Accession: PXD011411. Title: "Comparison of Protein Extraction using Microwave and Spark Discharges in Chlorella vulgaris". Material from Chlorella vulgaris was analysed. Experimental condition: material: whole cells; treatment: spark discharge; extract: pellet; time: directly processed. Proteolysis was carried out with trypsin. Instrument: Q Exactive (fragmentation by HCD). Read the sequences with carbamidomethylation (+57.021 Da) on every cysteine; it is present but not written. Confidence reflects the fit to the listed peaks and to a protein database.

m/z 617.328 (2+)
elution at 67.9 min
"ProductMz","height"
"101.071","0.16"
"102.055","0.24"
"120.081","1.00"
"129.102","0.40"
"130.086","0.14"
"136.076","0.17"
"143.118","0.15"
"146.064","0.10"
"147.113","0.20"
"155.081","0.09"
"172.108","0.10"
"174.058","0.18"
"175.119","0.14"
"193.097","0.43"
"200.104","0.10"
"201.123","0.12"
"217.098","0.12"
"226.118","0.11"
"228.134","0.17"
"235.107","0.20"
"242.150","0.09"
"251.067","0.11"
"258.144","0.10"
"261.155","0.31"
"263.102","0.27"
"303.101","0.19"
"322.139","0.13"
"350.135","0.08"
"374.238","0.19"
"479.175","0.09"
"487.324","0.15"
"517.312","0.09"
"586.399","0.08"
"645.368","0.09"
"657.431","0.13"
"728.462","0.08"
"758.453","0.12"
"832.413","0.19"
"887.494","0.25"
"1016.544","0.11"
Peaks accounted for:
147.113,y1 +K
261.155,y2 +N
374.238,y3 +I
487.324,y4 +I
586.399,y5 +V
657.431,y6 +A
728.462,y7 +A
263.102,b2 +FD
129.102,y1-H2O
130.086,y1-NH3
235.107,a2
242.150,int AAV
102.055,imm. E
120.081,imm. F
Assignment: FDENAAVIINK (confidence 99%)
Share of listed intensity explained: 49%
Bond coverage: 8 of 10
Protein match: Large ribosomal subunit protein uL14c (rpl14, P56363)
Protein's organism: Chlorella vulgaris
Precursor neutral mass: 1232.641 Da